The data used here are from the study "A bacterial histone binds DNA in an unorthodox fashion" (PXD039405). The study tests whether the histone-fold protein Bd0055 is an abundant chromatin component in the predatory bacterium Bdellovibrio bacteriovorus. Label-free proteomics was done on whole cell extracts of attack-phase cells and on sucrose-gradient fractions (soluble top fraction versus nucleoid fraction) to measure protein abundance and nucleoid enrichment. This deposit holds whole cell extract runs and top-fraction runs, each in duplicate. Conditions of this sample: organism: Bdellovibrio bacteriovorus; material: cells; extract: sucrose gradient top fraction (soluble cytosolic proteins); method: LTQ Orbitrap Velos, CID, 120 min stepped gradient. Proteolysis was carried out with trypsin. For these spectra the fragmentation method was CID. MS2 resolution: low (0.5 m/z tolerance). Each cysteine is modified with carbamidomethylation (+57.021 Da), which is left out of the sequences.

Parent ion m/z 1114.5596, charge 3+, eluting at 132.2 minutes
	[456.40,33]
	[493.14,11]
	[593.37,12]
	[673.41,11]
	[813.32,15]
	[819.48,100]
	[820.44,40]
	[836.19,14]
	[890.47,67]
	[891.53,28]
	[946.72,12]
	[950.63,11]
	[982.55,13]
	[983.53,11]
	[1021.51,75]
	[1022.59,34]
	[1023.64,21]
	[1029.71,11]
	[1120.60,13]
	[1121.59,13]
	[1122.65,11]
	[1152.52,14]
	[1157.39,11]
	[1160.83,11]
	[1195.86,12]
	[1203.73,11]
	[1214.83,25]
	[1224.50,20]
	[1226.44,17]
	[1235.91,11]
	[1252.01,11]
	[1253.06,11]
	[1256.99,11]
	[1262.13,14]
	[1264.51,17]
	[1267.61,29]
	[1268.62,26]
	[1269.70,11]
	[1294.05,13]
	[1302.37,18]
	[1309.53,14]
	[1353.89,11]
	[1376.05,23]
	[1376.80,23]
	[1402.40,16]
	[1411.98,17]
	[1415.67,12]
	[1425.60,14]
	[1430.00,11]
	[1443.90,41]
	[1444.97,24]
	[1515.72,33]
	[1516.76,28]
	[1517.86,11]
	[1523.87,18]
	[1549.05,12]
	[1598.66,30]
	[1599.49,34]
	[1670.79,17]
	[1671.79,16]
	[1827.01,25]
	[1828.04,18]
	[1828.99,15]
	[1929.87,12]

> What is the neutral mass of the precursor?
Multiplying (m/z − 1.00728) by 3 gives a neutral mass of 3340.657 Da.

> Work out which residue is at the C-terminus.
The residue is lysine (K).

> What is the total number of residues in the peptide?
29 residues long.

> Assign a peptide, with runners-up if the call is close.
DTFEVFTTRPDTLFGVTFM[Oxidation]VMAPEHPLVK
Est. probability: 0.98

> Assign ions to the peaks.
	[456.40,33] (y4)
	[493.14,11] (b4)
	[593.37,12] (y5)
	[673.41,11] (?)
	[813.32,15] (?)
	[819.48,100] (y7)
	[820.44,40] (y7 isotope)
	[836.19,14] (b14 2+ or y15 2+)
	[890.47,67] (y8)
	[891.53,28] (y8 isotope)
	[946.72,12] (?)
	[950.63,11] (y25 3+)
	[982.55,13] (?)
	[983.53,11] (?)
	[1021.51,75] (y9)
	[1022.59,34] (y9 isotope)
	[1023.64,21] (?)
	[1029.71,11] (?)
	[1120.60,13] (y10)
	[1121.59,13] (?)
	[1122.65,11] (?)
	[1152.52,14] (b20-NH3 2+ or b20-H2O 2+)
	[1157.39,11] (?)
	[1160.83,11] (?)
	[1195.86,12] (?)
	[1203.73,11] (?)
	[1214.83,25] (?)
	[1224.50,20] (?)
	[1226.44,17] (b21 2+)
	[1235.91,11] (?)
	[1252.01,11] (y22 2+)
	[1253.06,11] (b22-H2O 2+)
	[1256.99,11] (?)
	[1262.13,14] (b22 2+)
	[1264.51,17] (?)
	[1267.61,29] (y11)
	[1268.62,26] (y11 isotope)
	[1269.70,11] (?)
	[1294.05,13] (?)
	[1302.37,18] (y23 2+)
	[1309.53,14] (b11)
	[1353.89,11] (?)
	[1376.05,23] (y24 2+)
	[1376.80,23] (?)
	[1402.40,16] (?)
	[1411.98,17] (?)
	[1415.67,12] (?)
	[1425.60,14] (y25 2+)
	[1430.00,11] (?)
	[1443.90,41] (b25 2+)
	[1444.97,24] (?)
	[1515.72,33] (y13)
	[1516.76,28] (y13 isotope)
	[1517.86,11] (?)
	[1523.87,18] (b13)
	[1549.05,12] (b27 2+)
	[1598.66,30] (b28 2+)
	[1599.49,34] (?)
	[1670.79,17] (b14)
	[1671.79,16] (?)
	[1827.01,25] (b16)
	[1828.04,18] (b16 isotope)
	[1828.99,15] (?)
	[1929.87,12] (?)

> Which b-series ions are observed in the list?
b4, b11, b13, b14, b16, b21, b22, b25, b27 and b28.

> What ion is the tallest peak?
The peak at m/z 819.48 is the ion y7, which here means the last 7 residues (PEHPLVK), charge 1+.

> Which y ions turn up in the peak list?
y4, y5, y7, y8, y9, y10, y11, y13, y22, y23, y24 and y25.

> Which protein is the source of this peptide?
Leucine--tRNA ligase (leuS, Q6MQU3, Bdellovibrio bacteriovorus), residues 239 to 267.